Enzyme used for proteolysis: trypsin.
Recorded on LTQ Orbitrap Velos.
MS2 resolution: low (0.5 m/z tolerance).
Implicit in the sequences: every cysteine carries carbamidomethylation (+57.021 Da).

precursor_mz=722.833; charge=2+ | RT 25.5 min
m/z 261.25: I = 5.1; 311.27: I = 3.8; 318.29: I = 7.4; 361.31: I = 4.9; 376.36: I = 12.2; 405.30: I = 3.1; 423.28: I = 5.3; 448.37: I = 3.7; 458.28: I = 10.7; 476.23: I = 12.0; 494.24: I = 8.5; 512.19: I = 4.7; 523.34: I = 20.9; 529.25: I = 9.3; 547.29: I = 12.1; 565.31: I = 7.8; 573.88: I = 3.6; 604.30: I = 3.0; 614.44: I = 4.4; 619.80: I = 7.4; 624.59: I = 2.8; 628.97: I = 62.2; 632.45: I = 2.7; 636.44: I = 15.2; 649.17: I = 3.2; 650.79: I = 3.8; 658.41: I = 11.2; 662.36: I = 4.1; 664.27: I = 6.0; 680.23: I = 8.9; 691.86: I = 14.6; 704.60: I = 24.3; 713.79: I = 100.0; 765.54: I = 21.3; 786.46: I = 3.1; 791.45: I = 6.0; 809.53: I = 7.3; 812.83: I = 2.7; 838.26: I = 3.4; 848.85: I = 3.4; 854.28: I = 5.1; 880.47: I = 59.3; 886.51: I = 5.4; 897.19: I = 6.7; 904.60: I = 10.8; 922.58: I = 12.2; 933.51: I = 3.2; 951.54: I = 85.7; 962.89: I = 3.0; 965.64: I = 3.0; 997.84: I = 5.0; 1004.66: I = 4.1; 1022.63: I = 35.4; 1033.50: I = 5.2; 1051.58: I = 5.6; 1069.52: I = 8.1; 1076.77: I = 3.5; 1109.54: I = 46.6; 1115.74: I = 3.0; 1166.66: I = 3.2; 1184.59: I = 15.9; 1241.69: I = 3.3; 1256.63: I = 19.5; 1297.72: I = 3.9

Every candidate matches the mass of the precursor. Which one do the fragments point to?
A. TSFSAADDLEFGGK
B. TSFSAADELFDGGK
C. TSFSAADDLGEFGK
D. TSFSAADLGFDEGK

B fits best.

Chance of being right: 0.99
Fragment assignments: p-H2O++ = 713.79, y9+ = 951.54, y12++ = 628.97, y8+ = 880.47, y11+ = 1109.54, y10+ = 1022.63, y7+ = 765.54, y5+ = 523.34, y12+ = 1256.63, b11+ = 1184.59, y6+ = 636.44, y4+ = 376.36, b9+ = 922.58, b6-H2O+ = 547.29, b5-H2O+ or y9++ = 476.23, b9-H2O+ = 904.60, b7+ = 680.23, b5+ = 494.24, b10+ = 1069.52, b6+ = 565.31, b3-H2O+ = 318.29, b8+ = 809.53, b8-H2O+ = 791.45, b10-H2O+ = 1051.58, b4+ = 423.28, y3+ = 261.25, b7-H2O+ = 662.36, b12+ = 1241.69, b11-H2O+ = 1166.66, y9-H2O+ = 933.51, b4-H2O+ = 405.30